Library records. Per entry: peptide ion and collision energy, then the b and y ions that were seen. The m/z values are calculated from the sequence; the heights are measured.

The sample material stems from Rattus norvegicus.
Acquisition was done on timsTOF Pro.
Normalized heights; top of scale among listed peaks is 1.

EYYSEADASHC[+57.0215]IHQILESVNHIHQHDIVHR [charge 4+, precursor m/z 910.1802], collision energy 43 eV
BEGIN PEAKS
293.113|0.231 b2,
411.246|0.425 y3,
456.177|0.269 b3,
524.330|0.455 y4,
543.209|0.403 b4,
577.812|0.396 y9++,
672.251|0.425 b5,
776.416|1.000 y6,
796.414|0.911 y13++,
858.315|0.254 b7,
860.935|0.575 y14++,
902.883|0.440 b15++,
904.475|0.202 y7,
959.425|0.806 b16++,
974.019|0.455 y16++,
1041.534|0.567 y8,
1106.578|0.343 y18++
END PEAKS

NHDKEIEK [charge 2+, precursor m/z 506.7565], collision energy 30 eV
BEGIN PEAKS
252.109|1.000 b2,
367.136|0.619 b3,
389.239|0.373 y3,
495.231|0.263 b4,
624.274|0.500 b5,
737.358|0.483 b6,
761.404|0.407 y6,
866.400|0.246 b7
END PEAKS

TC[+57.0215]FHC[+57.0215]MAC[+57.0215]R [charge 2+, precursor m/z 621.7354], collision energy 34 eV
BEGIN PEAKS
406.187|0.367 y3,
409.154|0.374 b3,
537.227|0.340 y4,
546.213|0.333 b4,
697.258|1.000 y5,
706.244|0.354 b5,
834.317|0.544 y6,
981.385|0.517 y7,
1068.352|0.361 b8
END PEAKS

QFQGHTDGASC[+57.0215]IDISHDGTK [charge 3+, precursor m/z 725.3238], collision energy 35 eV
BEGIN PEAKS
404.193|0.084 b3,
420.209|0.654 y4,
573.266|0.673 y10++,
595.238|0.561 b11++,
644.300|0.589 y6,
709.294|0.654 b13++,
757.384|0.505 y7,
788.849|0.523 y15++,
872.411|0.869 y8,
1014.429|1.000 b19++,
1189.469|0.346 b11,
1232.558|0.224 y11
END PEAKS

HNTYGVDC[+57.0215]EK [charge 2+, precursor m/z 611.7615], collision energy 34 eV
BEGIN PEAKS
252.109|0.271 b2,
276.155|0.628 y2,
353.157|0.275 b3,
436.186|1.000 y3,
516.220|0.140 b4,
551.213|0.256 y4,
573.242|0.126 b5,
650.281|0.396 y5,
672.310|0.546 b6,
707.303|0.594 y6,
787.337|0.589 b7,
870.366|0.444 y7,
947.368|0.261 b8,
971.414|0.338 y8,
1076.410|0.396 b9,
1085.457|0.657 y9
END PEAKS

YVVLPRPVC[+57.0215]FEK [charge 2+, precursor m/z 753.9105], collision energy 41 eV
BEGIN PEAKS
263.139|1.000 b2,
362.207|0.664 b3,
475.292|0.589 b4,
583.254|0.748 y4,
728.445|0.691 b6,
1032.530|0.421 y8,
1145.614|0.757 y9,
1231.666|0.327 b10,
1244.682|0.383 y10
END PEAKS

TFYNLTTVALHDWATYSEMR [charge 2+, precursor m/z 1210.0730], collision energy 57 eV
BEGIN PEAKS
526.230|0.894 b4,
639.314|0.809 b5,
786.345|0.266 y6,
841.409|0.553 b7,
940.477|0.660 b8,
1043.462|1.000 y8,
1295.547|0.096 y10,
1578.737|0.479 y13
END PEAKS